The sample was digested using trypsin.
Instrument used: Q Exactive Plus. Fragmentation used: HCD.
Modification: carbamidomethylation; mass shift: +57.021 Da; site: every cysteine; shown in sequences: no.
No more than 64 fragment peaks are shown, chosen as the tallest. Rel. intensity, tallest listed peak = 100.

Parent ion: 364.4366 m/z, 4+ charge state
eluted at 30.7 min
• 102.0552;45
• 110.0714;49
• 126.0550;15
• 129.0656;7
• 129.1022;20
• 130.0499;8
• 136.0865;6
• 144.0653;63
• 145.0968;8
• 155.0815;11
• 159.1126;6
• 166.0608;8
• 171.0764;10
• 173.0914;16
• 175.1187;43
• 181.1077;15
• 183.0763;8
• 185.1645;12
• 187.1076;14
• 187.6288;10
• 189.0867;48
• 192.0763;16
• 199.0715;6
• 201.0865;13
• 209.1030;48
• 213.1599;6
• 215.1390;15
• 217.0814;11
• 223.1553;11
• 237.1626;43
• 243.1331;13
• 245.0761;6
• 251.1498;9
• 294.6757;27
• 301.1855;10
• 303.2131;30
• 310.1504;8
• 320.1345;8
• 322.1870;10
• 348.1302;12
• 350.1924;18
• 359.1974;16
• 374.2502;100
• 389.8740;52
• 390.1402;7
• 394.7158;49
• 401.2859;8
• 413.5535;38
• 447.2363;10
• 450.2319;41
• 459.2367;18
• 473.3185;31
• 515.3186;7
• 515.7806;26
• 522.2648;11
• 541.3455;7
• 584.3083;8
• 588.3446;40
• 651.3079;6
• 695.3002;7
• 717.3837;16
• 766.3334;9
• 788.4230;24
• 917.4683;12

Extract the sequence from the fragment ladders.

Given a precursor m/z of 364.4366 and a charge of 4+, the neutral mass equals 1453.717 Da.

Stepping through the y ions from the C-terminus, beginning from water plus a proton (19.018):
y1 175.1187: +156.1009 = R
y2 303.2131: +128.0944 = K
y3 374.2502: +71.0371 = A
y4 473.3185: +99.0683 = V
y5 588.3446: +115.0261 = D
y6 717.3837: +129.0391 = E
y7 788.4230: +71.0393 = A
y8 917.4683: +129.0453 = E
Subtracting the last y ion from MH+: 537.26 = an unassigned stretch

What the steps support is {537.26}EAEDVAKR; they leave the rest open.

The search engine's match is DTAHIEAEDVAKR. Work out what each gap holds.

- DTAHI: calculated 537.255, observed 537.26
Total: 1453.716 Da calculated, 1453.717 Da from the precursor.

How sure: 99%
Fragment matches:
y3: 374.2502
y10³⁺: 389.8740
y7²⁺: 394.7158
Imm-H: 110.0714
a2: 189.0867
int. AH: 209.1030
Imm-E: 102.0552
y4²⁺: 237.1626
y1: 175.1187
y8-H2O²⁺: 450.2319
y5: 588.3446
y11³⁺: 413.5535
y4: 473.3185
y2: 303.2131
y5²⁺: 294.6757
y9²⁺: 515.7806
y7: 788.4230
y8²⁺: 459.2367
y6-H2O²⁺: 350.1924
y6²⁺: 359.1974
y6: 717.3837
int. TA: 173.0914
int. IE-CO: 215.1390
int. AH-CO: 181.1077
int. IE: 243.1331
int. EA: 201.0865
y8: 917.4683
b2: 217.0814
int. HI-CO: 223.1553
int. TA-H2O: 155.0815
int. AHI: 322.1870
y12³⁺: 447.2363
y3²⁺: 187.6288
int. HI: 251.1498
y10²⁺: 584.3083
int. EA-H2O: 183.0763
int. TAH: 310.1504
int. TA-CO: 145.0968
int. ED: 245.0761
b2-H2O: 199.0715